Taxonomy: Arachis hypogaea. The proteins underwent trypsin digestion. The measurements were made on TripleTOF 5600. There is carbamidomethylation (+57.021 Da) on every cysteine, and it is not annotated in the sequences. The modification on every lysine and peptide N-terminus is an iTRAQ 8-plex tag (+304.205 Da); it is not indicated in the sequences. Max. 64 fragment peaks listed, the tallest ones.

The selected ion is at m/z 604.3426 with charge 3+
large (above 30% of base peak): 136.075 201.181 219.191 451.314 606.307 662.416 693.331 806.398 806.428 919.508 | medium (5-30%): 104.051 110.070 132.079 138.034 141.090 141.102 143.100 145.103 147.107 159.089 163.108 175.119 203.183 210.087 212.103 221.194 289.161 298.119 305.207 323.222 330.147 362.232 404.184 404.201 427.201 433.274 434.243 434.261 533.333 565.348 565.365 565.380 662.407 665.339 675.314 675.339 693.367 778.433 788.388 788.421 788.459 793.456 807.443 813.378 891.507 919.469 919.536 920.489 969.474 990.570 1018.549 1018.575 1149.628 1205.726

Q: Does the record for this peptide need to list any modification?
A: No.

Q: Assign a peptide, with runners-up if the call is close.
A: EGDSLLVMPNK (firm)

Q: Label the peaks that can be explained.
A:
  104.051 imm. M
  212.103 int PN
  434.261 b1
  451.314 y1
  565.365 y2
  606.307 b3
  662.416 y3
  665.339 a4
  693.331 b4
  778.433 a5
  788.421 b5-H2O
  793.456 y4
  806.428 b5
  891.507 a6
  919.508 b6
  1018.575 b7
  1149.628 b8
  1205.726 y8

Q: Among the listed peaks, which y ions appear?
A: y1, y2, y3, y4 and y8.